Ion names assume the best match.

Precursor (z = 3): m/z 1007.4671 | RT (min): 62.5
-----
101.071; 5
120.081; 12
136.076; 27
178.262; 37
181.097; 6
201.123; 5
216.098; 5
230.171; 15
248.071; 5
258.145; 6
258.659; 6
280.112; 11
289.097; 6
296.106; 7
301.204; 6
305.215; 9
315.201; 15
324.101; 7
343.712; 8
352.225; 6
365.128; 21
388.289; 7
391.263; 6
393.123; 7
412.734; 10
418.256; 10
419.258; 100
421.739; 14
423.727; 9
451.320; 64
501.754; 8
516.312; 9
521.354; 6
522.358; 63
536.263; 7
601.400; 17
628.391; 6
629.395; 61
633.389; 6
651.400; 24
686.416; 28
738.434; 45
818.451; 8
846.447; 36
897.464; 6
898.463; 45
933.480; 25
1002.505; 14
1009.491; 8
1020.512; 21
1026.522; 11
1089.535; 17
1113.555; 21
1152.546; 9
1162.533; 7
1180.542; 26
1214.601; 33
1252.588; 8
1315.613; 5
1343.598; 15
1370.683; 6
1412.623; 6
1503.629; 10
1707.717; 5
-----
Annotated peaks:
m/z 101.07: immonium Q
m/z 120.08: immonium F
m/z 136.08: immonium Y
m/z 201.12: internal VT
m/z 216.10: internal SQ
m/z 248.07: internal C[+57.0215]S
m/z 258.15: internal GVT
m/z 289.10: internal QC[+57.0215]
m/z 296.11: internal C[+57.0215]Y-CO
m/z 305.22: whole tag
m/z 324.10: internal C[+57.0215]Y
m/z 365.13: internal C[+57.0215]FG
m/z 391.26: a1
m/z 419.26: b1
m/z 451.32: y1
m/z 516.31: b2
m/z 522.36: y2
m/z 601.40: a3
m/z 629.40: b3
m/z 633.39: y3-H2O
m/z 651.40: y3
m/z 686.42: b4
m/z 738.43: y4
m/z 818.45: a5
m/z 846.45: b5
m/z 898.46: y5
m/z 933.48: b6
m/z 1002.51: b7-H2O
m/z 1009.49: y6-NH3
m/z 1020.51: b7
m/z 1026.52: y6
m/z 1113.56: y7
m/z 1152.55: a8
m/z 1162.53: b8-H2O
m/z 1180.54: b8
m/z 1214.60: y8
m/z 1315.61: a9
m/z 1343.60: b9
m/z 1370.68: y10
m/z 1503.63: b10
m/z 1707.72: b12
Top hit: [+304.2071]-NPLGC[+57.0215]SSC[+57.0215]YC[+57.0215]FGVTSQC[+57.0215]SEAK[+304.2071] - secure, 99%
Mods: a TMTpro tag on the N-terminus, carbamidomethylation on C5, carbamidomethylation on C8, carbamidomethylation on C10, carbamidomethylation on C17 and a TMTpro tag on K21
Molecular formula: C113[13C]14H200N30[15N]4O42S4
Matched intensity: 79%
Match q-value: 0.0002
Protein's organism: Mus musculus
Neutral mass: 3019.379 Da
Residues whose order the peaks leave open: none

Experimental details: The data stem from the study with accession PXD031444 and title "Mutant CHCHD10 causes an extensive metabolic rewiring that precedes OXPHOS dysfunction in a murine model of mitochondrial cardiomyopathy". Sample: Mus musculus. Recorded for this sample: material: heart. Digestion protease: trypsin. Run on Orbitrap Fusion Lumos, fragmented with HCD.